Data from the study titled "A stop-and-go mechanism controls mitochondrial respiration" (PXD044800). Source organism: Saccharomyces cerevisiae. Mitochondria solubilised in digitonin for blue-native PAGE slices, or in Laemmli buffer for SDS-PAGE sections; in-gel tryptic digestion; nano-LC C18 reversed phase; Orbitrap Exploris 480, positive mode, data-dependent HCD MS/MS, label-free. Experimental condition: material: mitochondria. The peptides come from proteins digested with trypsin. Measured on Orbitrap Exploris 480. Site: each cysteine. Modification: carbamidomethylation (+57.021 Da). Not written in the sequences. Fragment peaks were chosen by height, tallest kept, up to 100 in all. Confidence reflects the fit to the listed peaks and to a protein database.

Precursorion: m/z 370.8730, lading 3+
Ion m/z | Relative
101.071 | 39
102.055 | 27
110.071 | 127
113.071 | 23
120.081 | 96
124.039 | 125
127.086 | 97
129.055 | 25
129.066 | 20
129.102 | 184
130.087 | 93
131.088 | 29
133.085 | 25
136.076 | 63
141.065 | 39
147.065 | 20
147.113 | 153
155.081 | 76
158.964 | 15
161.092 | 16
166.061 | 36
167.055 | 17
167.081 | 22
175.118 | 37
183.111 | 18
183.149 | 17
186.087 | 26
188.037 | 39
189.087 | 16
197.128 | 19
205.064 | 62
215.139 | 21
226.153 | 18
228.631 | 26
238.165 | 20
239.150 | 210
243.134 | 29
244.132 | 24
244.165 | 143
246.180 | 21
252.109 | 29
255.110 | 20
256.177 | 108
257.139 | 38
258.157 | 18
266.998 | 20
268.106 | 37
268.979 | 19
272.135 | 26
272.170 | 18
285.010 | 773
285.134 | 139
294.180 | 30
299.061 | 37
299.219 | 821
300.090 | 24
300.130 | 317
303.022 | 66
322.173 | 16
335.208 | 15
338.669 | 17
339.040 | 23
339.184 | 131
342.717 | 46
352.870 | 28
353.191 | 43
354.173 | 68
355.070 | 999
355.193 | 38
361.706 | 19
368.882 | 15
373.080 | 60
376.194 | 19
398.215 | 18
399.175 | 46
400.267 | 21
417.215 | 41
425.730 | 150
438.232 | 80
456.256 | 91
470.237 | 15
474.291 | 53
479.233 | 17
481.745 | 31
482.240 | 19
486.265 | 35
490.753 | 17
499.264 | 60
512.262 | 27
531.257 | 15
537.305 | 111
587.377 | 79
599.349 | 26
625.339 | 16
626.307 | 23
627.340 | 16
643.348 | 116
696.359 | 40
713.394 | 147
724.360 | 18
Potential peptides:
1. LFHNLNQPK, 99%
PTMs: none
Calculated monoisotopic mass: 1109.5982 Da
Precursor mass error: -0.9 ppm
Matched intensity: 20%
Cleavages seen: 7 of 8
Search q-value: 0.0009
Protein: Putative glycosyltransferase HOC1 (HOC1, P47124)
Residues: 340-348
Organism: Saccharomyces cerevisiae
Neutral mass: 1109.597 Da
Residues whose order the peaks leave open: N6-Q7
Annotated peaks: 147.113 = y1, 244.165 = y2, 486.265 = y4, 599.349 = y5, 713.394 = y6, 425.730 = y7²⁺, 499.264 = y8²⁺, 398.215 = b3, 512.262 = b4, 625.339 = b5, 129.102 = y1-H2O, 130.087 = y1-NH3, 226.153 = y2-H2O, 355.193 = y3-NH3, 696.359 = y6-NH3, 417.215 = y7-NH3²⁺, 490.753 = y8-NH3²⁺, 101.071 = Q immonium, 110.071 = H immonium, 120.081 = F immonium